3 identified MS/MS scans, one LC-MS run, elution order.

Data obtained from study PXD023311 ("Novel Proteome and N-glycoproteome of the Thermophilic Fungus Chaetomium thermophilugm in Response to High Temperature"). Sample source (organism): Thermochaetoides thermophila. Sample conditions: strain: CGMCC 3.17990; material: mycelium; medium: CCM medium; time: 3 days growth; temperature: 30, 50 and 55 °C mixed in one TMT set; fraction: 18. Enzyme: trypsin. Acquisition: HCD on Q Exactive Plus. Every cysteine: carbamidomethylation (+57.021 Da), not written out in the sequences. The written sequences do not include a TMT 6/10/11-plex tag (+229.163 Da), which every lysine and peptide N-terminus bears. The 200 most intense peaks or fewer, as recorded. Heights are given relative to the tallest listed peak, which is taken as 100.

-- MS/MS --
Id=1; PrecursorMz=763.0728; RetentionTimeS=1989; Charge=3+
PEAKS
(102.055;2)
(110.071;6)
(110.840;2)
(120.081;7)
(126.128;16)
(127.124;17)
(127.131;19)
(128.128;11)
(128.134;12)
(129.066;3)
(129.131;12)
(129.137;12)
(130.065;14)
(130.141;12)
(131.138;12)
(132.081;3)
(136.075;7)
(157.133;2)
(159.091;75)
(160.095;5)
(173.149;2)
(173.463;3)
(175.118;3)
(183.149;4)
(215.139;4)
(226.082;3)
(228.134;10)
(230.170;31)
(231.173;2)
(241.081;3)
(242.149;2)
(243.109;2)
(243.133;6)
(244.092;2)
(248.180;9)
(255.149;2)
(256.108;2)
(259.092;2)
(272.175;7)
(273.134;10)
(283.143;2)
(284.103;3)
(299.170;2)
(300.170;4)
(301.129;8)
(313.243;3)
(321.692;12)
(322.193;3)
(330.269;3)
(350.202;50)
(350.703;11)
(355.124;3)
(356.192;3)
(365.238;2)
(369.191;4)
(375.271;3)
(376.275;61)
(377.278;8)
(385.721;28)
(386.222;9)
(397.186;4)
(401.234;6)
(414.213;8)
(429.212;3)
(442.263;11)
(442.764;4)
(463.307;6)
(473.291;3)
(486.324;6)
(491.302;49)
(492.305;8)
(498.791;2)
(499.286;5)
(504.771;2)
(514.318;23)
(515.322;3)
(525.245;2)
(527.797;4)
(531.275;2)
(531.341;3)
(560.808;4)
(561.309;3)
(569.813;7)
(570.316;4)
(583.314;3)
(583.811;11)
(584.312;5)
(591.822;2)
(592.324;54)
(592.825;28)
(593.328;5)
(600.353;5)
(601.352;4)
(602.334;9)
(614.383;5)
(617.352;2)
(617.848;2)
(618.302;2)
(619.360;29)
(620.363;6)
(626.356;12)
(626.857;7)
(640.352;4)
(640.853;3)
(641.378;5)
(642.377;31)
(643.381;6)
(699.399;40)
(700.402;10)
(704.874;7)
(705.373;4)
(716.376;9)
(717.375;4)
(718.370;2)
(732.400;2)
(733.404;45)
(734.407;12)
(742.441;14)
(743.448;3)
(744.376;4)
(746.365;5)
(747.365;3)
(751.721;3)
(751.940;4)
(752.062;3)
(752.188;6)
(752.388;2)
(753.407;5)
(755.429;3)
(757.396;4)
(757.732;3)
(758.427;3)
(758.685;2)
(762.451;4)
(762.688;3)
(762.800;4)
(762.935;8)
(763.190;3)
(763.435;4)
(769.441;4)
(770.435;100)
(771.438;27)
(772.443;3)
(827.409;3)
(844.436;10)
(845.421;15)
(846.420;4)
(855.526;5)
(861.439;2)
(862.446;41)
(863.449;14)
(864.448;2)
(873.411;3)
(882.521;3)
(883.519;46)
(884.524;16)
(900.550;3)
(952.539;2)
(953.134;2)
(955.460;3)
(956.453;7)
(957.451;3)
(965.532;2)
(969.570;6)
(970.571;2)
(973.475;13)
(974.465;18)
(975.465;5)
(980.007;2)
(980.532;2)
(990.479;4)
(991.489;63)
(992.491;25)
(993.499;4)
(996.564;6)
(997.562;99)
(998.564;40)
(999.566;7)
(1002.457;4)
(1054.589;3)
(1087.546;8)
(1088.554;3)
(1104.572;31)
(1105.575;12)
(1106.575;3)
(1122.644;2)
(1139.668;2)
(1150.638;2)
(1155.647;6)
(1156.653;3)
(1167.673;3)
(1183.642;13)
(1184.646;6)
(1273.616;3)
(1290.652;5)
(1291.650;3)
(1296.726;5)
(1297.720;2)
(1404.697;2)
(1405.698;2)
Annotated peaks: 376.275 = y1 +K | 491.302 = y2 +D | 619.360 = y3 +Q | 733.404 = y4 +N | 862.446 = y5 +E | 991.489 = y6 +E | 1104.572 = y7 +L | 1290.652 = y8 +W | 1404.697 = y9 +N | 401.234 = b3 +GGG | 514.318 = b4 +L | 642.377 = b5 +Q | 699.399 = b6 +G | 770.435 = b7 +A | 883.519 = b8 +L | 997.562 = b9 +N | 1183.642 = b10 +W | 1296.726 = b11 +L | 473.291 = y2-H2O | 601.352 = y3-H2O | 602.334 = y3-NH3 | 716.376 = y4-NH3 | 844.436 = y5-H2O | 845.421 = y5-NH3 | 973.475 = y6-H2O | 974.465 = y6-NH3 | 1087.546 = y7-NH3 | 1273.616 = y8-NH3 | 753.407 = b7-NH3 | 980.532 = b9-NH3 | 486.324 = a4 | 614.383 = a5 | 742.441 = a7 | 855.526 = a8 | 969.570 = a9 | 1155.647 = a10 | 757.396 = precursor-NH3+++ | 129.066 = GA internal | 215.139 = LE-CO internal | 226.082 = EN-H2O internal | 228.134 = LN internal | 241.081 = EE-H2O internal | 242.149 = LQ internal | 243.109 = NQ internal | 243.133 = LE internal | 244.092 = EN internal | 259.092 = EE internal | 272.175 = WL-CO internal | 273.134 = NW-CO internal | 299.170 = GLQ internal | 300.170 = WL internal | 301.129 = NW internal | 356.192 = GGLQ internal | 414.213 = LNW internal | 429.212 = WLE internal | 102.055 = imm E | 159.091 = imm W | 230.170 = whole tag | 126.128 = tag reporter | 127.124 = tag reporter | 127.131 = tag reporter | 128.128 = tag reporter | 128.134 = tag reporter | 129.131 = tag reporter | 129.137 = tag reporter | 130.141 = tag reporter | 131.138 = tag reporter | 160.095 = imm W M+1 | 231.173 = whole tag M+1 | 377.278 = y1 M+1 | 492.305 = y2 M+1 | 515.322 = b4 M+1 | 620.363 = y3 M+1 | 643.381 = b5 M+1 | 700.402 = b6 M+1 | 717.375 = y4-NH3 M+1 | 734.407 = y4 M+1 | 743.448 = a7 M+1 | 757.732 = precursor-NH3+++ M+1 | 771.438 = b7 M+1 | 772.443 = b7 M+2 | 846.420 = y5-NH3 M+1 | 863.449 = y5 M+1 | 864.448 = y5 M+2 | 884.524 = b8 M+1 | 970.571 = a9 M+1 | 975.465 = y6-NH3 M+1 | 992.491 = y6 M+1 | 993.499 = y6 M+2 | 998.564 = b9 M+1 | 999.566 = b9 M+2 | 1088.554 = y7-NH3 M+1 | 1105.575 = y7 M+1 | 1106.575 = y7 M+2 | 1156.653 = a10 M+1 | 1184.646 = b10 M+1 | 1291.650 = y8 M+1 | 1297.720 = b11 M+1 | 1405.698 = y9 M+1
ID: GGGLQGALNWLEENQDK
Match probability: 0.99
Alternative assignments: none
Mods: only the fixed ones
Elemental formula: C94[13C]8H161N25[15N]2O32
Share of listed intensity explained: 72%

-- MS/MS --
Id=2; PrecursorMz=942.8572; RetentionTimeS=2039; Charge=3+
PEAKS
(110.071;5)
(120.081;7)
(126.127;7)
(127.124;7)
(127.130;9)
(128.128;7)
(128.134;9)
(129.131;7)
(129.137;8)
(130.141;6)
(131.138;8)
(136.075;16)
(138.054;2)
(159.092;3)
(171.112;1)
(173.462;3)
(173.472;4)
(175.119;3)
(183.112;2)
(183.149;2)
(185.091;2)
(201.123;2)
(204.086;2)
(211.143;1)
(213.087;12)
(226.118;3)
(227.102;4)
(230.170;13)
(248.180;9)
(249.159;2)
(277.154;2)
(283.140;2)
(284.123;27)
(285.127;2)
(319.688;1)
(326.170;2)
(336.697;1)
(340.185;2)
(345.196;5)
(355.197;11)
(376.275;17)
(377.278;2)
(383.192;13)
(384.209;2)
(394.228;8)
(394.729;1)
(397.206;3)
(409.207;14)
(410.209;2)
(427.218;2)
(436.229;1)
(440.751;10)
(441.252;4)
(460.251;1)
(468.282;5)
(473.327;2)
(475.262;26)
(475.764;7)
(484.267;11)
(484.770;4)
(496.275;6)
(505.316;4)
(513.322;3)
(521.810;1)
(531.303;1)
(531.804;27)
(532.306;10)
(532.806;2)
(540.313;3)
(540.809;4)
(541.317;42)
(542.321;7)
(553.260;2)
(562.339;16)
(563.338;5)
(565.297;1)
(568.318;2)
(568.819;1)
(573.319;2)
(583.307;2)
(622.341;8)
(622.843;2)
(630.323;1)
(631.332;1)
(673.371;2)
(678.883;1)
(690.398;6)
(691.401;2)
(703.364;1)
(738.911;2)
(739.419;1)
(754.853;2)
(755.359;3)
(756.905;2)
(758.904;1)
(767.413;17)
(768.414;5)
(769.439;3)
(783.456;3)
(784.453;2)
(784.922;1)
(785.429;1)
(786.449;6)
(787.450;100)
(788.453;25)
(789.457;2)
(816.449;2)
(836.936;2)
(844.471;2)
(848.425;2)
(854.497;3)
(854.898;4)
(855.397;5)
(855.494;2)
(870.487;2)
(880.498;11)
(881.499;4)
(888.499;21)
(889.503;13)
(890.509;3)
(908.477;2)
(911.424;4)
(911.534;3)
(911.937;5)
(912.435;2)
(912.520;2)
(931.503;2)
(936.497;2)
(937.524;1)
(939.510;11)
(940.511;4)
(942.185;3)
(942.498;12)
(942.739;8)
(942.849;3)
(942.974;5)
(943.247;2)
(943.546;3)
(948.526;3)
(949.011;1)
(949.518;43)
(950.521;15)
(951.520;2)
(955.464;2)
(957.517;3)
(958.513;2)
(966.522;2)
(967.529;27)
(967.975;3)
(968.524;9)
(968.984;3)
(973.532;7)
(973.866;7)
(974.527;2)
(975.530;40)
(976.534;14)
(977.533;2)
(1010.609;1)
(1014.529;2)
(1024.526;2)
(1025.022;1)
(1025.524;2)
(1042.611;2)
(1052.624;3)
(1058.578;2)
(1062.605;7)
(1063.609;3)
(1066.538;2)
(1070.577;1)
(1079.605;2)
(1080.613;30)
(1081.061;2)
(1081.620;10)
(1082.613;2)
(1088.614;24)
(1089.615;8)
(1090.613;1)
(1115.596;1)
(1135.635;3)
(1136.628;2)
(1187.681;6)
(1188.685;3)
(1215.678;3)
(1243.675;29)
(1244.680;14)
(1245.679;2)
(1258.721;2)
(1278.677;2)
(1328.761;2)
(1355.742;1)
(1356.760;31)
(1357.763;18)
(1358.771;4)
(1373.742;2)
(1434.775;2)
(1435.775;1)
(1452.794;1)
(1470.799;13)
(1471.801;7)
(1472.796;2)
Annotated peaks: 376.275 = y1 +K | 505.316 = y2 +E | 562.339 = y3 +G | 690.398 = y4 +Q | 787.450 = y5 +P | 394.228 = y5++ | 888.499 = y6 +T | 975.530 = y7 +S | 1088.614 = y8 +L | 1187.681 = y9 +V | 1258.721 = y10 +A | 1373.742 = y11 +D | 1470.799 = y12 +P | 345.196 = b1 +D | 541.317 = b3 +PV | 767.413 = b5 +PE | 880.498 = b6 +L | 967.529 = b7 +S | 1080.613 = b8 +I | 1243.675 = b9 +Y | 1356.760 = b10 +L | 673.371 = y4-NH3 | 336.697 = y4-H2O++ | 769.439 = y5-H2O | 870.487 = y6-H2O | 957.517 = y7-H2O | 1355.742 = y11-H2O | 1452.794 = y12-H2O | 949.518 = b7-H2O | 1062.605 = b8-H2O | 513.322 = a3 | 739.419 = a5 | 1052.624 = a8 | 1215.678 = a9 | 1328.761 = a10 | 942.849 = precursor+++ | 171.112 = AV internal | 183.112 = LS-H2O internal | 183.149 = LP-CO internal | 185.091 = PD-CO internal | 201.123 = LS internal | 211.143 = LP internal | 213.087 = PD internal | 226.118 = PQ internal | 227.102 = PE internal | 249.159 = IY-CO internal | 277.154 = IY internal | 283.140 = PQG internal | 284.123 = PDA internal | 326.170 = VPE internal | 340.185 = PEL internal | 383.192 = PDAV internal | 397.206 = LPDA internal | 427.218 = PELS internal | 496.275 = PDAVL internal | 583.307 = PDAVLS internal | 703.364 = PELSIY internal | 136.075 = imm Y | 230.170 = whole tag | 126.127 = tag reporter | 127.124 = tag reporter | 127.130 = tag reporter | 128.128 = tag reporter | 128.134 = tag reporter | 129.131 = tag reporter | 129.137 = tag reporter | 130.141 = tag reporter | 131.138 = tag reporter | 285.127 = PDA internal M+1 | 377.278 = y1 M+1 | 394.729 = y5++ M+1 | 542.321 = b3 M+1 | 563.338 = y3 M+1 | 691.401 = y4 M+1 | 768.414 = b5 M+1 | 788.453 = y5 M+1 | 789.457 = y5 M+2 | 881.499 = b6 M+1 | 889.503 = y6 M+1 | 890.509 = y6 M+2 | 950.521 = b7-H2O M+1 | 951.520 = b7-H2O M+2 | 958.513 = y7-H2O M+1 | 976.534 = y7 M+1 | 977.533 = y7 M+2 | 1063.609 = b8-H2O M+1 | 1081.620 = b8 M+1 | 1089.615 = y8 M+1 | 1090.613 = y8 M+2 | 1188.685 = y9 M+1 | 1244.680 = b9 M+1 | 1245.679 = b9 M+2 | 1357.763 = b10 M+1 | 1358.771 = b10 M+2 | 1471.801 = y12 M+1 | 1472.796 = y12 M+2
ID: DPVPELSIYLPDAVLSTPQGEK
Match probability: 0.99
Alternative assignments: none
Mods: only the fixed ones
Elemental formula: C123[13C]8H210N26[15N]2O40
Share of listed intensity explained: 70%

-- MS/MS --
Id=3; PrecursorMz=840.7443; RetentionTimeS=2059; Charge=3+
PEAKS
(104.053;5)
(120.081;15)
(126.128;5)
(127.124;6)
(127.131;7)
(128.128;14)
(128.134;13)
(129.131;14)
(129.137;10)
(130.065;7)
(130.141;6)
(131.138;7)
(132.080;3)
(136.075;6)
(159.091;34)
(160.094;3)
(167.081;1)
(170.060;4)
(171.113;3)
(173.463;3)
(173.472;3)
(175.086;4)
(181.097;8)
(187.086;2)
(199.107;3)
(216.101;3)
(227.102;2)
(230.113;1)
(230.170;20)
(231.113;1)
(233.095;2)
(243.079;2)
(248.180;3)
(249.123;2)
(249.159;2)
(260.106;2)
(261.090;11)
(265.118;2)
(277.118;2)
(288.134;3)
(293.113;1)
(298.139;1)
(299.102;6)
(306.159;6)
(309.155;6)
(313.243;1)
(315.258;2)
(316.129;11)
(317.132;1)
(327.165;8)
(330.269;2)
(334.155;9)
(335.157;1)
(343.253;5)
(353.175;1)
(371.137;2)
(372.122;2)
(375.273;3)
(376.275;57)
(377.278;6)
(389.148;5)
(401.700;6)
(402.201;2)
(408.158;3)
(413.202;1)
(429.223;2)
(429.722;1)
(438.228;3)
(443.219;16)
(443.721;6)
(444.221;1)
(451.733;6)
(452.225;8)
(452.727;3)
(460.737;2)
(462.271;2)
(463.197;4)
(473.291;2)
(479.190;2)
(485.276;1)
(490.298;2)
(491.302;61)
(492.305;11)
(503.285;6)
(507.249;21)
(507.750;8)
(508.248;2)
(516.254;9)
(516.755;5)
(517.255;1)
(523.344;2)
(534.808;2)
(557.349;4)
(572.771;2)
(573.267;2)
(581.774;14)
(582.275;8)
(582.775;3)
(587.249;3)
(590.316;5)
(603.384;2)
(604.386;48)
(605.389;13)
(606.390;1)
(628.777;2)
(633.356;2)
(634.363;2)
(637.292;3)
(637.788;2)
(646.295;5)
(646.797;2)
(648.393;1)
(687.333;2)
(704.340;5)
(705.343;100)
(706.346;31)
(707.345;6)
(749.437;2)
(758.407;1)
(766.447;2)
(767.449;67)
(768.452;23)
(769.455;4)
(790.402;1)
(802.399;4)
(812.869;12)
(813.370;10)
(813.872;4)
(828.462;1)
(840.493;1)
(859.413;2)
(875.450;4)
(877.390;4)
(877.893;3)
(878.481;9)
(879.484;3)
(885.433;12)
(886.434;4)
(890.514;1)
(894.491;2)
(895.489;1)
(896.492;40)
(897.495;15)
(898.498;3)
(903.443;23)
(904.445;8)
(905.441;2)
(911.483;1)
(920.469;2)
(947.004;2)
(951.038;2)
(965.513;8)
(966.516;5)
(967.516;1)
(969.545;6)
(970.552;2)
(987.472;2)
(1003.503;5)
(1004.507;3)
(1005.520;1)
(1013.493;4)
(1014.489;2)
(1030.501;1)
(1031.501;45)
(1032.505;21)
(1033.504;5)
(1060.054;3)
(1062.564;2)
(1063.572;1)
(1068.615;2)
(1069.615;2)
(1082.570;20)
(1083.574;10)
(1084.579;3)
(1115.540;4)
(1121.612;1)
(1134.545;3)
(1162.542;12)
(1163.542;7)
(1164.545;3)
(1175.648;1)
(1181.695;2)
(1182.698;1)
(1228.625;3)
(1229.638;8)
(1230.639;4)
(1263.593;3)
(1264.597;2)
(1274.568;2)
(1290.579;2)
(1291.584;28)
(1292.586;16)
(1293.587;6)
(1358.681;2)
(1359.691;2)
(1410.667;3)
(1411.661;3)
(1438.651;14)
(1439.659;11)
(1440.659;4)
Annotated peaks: 376.275 = y1 +K | 491.302 = y2 +D | 604.386 = y3 +L | 767.449 = y4 +Y | 896.492 = y5 +E | 1082.570 = y6 +W | 1229.638 = y7 +F | 1358.681 = y8 +E | 343.253 = b1 +L | 503.285 = b2 +C | 590.316 = b3 +S | 705.343 = b4 +D | 802.399 = b5 +P | 903.443 = b6 +T | 1031.501 = b7 +Q | 1162.542 = b8 +M | 1291.584 = b9 +E | 1438.651 = b10 +F | 473.291 = y2-H2O | 749.437 = y4-H2O | 878.481 = y5-H2O | 485.276 = b2-H2O | 687.333 = b4-H2O | 885.433 = b6-H2O | 1013.493 = b7-H2O | 1274.568 = b9-NH3 | 315.258 = a1 | 875.450 = a6 | 1003.503 = a7 | 1134.545 = a8 | 1263.593 = a9 | 171.113 = PT-CO internal | 181.097 = PT-H2O internal | 199.107 = PT internal | 230.113 = TQ internal | 233.095 = ME-CO internal | 243.079 = ME-H2O internal | 249.123 = EF-CO internal | 260.106 = QM internal | 261.090 = ME internal | 265.118 = EY-CO internal | 277.118 = EF internal | 288.134 = WE-CO internal | 293.113 = EY internal | 306.159 = FW-CO internal | 309.155 = PTQ-H2O internal | 316.129 = WE internal | 327.165 = PTQ internal | 334.155 = FW internal | 371.137 = QME-H2O internal | 389.148 = QME internal | 408.158 = MEF internal | 463.197 = EFW internal | 479.190 = WEY internal | 587.249 = PTQME internal | 104.053 = imm M | 120.081 = imm F | 136.075 = imm Y | 159.091 = imm W | 230.170 = whole tag | 126.128 = tag reporter | 127.124 = tag reporter | 127.131 = tag reporter | 128.128 = tag reporter | 128.134 = tag reporter | 129.131 = tag reporter | 129.137 = tag reporter | 130.141 = tag reporter | 131.138 = tag reporter | 160.094 = imm W M+1 | 317.132 = WE internal M+1 | 335.157 = FW internal M+1 | 377.278 = y1 M+1 | 492.305 = y2 M+1 | 605.389 = y3 M+1 | 606.390 = y3 M+2 | 706.346 = b4 M+1 | 707.345 = b4 M+2 | 768.452 = y4 M+1 | 769.455 = y4 M+2 | 879.484 = y5-H2O M+1 | 886.434 = b6-H2O M+1 | 897.495 = y5 M+1 | 898.498 = y5 M+2 | 904.445 = b6 M+1 | 905.441 = b6 M+2 | 1004.507 = a7 M+1 | 1014.489 = b7-H2O M+1 | 1032.505 = b7 M+1 | 1033.504 = b7 M+2 | 1083.574 = y6 M+1 | 1084.579 = y6 M+2 | 1163.542 = b8 M+1 | 1164.545 = b8 M+2 | 1230.639 = y7 M+1 | 1264.597 = a9 M+1 | 1292.586 = b9 M+1 | 1293.587 = b9 M+2 | 1359.691 = y8 M+1 | 1439.659 = b10 M+1 | 1440.659 = b10 M+2
ID: LCSDPTQMEFWEYLDK
Match probability: 0.99
Alternative assignments: none
Mods: only the fixed ones
Elemental formula: C108[13C]8H172N22[15N]2O34S2
Share of listed intensity explained: 76%